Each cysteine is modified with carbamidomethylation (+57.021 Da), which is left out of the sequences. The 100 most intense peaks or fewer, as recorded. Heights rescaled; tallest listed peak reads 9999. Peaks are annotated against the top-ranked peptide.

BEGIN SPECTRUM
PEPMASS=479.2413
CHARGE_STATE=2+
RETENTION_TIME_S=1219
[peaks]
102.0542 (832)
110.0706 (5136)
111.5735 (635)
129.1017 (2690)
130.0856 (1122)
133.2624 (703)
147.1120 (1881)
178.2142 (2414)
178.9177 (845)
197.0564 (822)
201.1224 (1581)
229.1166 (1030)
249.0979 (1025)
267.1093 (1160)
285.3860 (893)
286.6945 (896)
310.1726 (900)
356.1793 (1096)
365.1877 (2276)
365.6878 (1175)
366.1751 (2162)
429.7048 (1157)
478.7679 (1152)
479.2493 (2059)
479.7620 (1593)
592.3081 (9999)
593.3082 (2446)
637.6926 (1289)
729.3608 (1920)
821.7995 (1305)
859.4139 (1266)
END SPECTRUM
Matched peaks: 147.1120: y1+ +K, 310.1726: y2+ +Y, 592.3081: y6+, 729.3608: y7+ +H, 365.1877: y7++, 429.7048: y8++ +E, 229.1166: b2+ +VE, 366.1751: b3+ +H, 129.1017: y1-H2O+, 130.0856: y1-NH3+, 201.1224: a2+, 249.0979: int. EH-H2O, 267.1093: int. EH, 102.0542: immonium E, 110.0706: immonium H, 365.6878: y7++ M+1, 593.3082: y6+ M+1
Rank 1: VEHPAGGYK
How sure: firm
Elemental formula: C43H64N12O13 | Precursor error: -3.7 ppm | Share of listed intensity explained: 69% | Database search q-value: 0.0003 | Protein match: Retinoid isomerohydrolase (RPE65, Q16518) | Cleavage: one end was not made by the enzyme

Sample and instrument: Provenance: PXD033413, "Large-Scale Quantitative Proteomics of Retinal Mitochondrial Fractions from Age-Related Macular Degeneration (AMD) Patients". Material from Homo sapiens was analysed. Recorded for this sample: material: retinal pigment epithelium, organelle-enriched fraction; clinical group: early AMD (Minnesota Grading System stage 2). enzyme=trypsin. The measurements were made on Orbitrap Fusion Lumos.